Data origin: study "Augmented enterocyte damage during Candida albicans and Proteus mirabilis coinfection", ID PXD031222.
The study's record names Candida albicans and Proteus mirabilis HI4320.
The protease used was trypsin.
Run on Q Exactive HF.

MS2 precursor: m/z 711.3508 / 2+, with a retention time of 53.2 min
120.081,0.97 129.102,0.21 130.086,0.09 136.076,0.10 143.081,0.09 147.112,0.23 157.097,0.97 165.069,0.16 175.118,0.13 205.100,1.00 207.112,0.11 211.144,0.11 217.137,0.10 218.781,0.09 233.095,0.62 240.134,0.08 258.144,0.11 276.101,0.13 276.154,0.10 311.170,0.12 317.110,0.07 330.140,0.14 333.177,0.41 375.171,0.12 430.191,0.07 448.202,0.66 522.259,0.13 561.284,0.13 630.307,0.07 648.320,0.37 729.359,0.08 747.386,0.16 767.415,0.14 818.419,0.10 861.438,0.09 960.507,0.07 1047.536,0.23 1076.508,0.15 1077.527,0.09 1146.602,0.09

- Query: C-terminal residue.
  K = lysine.

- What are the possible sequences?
  TMIGSNAVSIN[+0.9840]GEK
Reliability: 0.99

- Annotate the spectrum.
  147.112 -> y(1)+; 276.154 -> y(2)+; 333.177 -> y(3)+; 448.202 -> y(4)+; 561.284 -> y(5)+; 648.320 -> y(6)+; 747.386 -> y(7)+; 818.419 -> y(8)+; 1076.508 -> y(11)+; 233.095 -> b(2)+; 129.102 -> y(1)-H2O+; 130.086 -> y(1)-NH3+; 258.144 -> y(2)-H2O+; 430.191 -> y(4)-H2O+; 630.307 -> y(6)-H2O+; 205.100 -> a(2)+; 330.140 -> int. GSNA

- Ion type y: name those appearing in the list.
  y1, y2, y3, y4, y5, y6, y7, y8 and y11.

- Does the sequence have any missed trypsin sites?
  No missed sites.

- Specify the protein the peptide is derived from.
  Tyrosine--tRNA ligase (tyrS, B4EWL6, Proteus mirabilis), residues 381 to 394.